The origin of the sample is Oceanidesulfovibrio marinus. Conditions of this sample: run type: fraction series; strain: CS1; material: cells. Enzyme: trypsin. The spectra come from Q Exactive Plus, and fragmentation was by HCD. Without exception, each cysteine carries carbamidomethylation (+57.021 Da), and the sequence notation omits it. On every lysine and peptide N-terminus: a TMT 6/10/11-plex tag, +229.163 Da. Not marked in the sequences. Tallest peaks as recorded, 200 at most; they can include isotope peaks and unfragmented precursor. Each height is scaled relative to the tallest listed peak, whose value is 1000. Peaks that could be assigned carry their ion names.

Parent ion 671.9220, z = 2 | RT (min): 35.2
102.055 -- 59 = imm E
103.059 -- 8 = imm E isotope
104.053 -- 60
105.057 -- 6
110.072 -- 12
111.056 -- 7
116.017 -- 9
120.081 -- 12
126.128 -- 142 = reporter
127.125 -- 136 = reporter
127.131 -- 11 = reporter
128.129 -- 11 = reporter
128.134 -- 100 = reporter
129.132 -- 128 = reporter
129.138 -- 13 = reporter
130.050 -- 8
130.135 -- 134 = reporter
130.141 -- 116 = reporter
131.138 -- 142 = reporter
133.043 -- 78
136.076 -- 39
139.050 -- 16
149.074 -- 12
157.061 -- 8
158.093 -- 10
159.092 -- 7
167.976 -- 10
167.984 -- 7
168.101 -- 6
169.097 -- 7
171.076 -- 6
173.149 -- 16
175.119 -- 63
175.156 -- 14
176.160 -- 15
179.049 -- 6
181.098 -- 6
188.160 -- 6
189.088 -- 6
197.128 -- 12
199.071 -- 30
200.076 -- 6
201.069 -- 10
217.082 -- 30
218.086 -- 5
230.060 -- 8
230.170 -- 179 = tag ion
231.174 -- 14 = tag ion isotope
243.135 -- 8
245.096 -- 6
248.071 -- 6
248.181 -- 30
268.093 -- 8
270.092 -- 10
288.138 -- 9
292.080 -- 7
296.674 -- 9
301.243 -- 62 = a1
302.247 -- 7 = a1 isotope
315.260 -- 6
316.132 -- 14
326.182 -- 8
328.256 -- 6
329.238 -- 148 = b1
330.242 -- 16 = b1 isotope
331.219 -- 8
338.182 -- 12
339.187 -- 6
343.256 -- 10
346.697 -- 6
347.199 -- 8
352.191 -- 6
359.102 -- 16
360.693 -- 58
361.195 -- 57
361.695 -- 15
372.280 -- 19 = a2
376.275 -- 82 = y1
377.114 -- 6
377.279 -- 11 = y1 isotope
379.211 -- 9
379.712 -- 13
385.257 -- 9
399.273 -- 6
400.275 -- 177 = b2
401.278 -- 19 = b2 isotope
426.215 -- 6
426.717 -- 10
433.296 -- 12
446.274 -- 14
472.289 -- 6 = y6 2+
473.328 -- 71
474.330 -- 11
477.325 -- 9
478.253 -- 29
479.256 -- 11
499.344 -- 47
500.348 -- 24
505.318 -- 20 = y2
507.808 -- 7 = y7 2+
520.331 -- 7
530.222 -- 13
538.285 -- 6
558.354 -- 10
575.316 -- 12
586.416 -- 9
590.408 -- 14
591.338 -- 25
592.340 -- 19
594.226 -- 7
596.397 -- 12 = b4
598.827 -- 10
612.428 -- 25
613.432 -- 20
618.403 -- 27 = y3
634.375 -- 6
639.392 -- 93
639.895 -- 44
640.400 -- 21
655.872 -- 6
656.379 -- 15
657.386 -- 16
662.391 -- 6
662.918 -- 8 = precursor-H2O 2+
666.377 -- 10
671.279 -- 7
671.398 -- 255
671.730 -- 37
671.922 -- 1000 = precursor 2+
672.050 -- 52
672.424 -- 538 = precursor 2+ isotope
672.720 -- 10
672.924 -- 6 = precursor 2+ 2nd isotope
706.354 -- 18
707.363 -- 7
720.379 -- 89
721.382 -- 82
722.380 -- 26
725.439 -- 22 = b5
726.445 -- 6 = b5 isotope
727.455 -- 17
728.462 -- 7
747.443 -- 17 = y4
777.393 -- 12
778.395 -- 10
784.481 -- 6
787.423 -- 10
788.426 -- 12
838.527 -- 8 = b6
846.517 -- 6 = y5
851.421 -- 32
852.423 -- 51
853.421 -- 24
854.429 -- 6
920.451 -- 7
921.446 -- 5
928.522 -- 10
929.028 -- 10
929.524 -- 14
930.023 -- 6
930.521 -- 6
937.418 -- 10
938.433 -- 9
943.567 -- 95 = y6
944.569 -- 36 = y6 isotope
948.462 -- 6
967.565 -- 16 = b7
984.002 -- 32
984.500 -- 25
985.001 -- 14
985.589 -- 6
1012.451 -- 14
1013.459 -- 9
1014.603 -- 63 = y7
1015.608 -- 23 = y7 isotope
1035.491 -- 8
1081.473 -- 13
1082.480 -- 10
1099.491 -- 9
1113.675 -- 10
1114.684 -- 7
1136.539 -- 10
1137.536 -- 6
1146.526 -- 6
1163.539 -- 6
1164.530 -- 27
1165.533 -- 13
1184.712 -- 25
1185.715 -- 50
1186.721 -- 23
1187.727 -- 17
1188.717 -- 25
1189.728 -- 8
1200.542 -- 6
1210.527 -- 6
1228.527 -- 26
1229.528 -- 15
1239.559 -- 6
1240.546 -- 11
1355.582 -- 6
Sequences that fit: {"VAPVELEK": "high, 99%"}
Modified residues: only the fixed ones | Calculated mass: 1341.8273 Da | Precursor mass error: +1.6 ppm | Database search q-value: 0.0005 | Source protein: DNA-binding response regulator (DQK91_18170, A0A6P1ZCJ0) | Location: 178-185 | Taxon: Oceanidesulfovibrio marinus | Neutral mass: 1341.829 Da | Order not fixed by the main ion series: none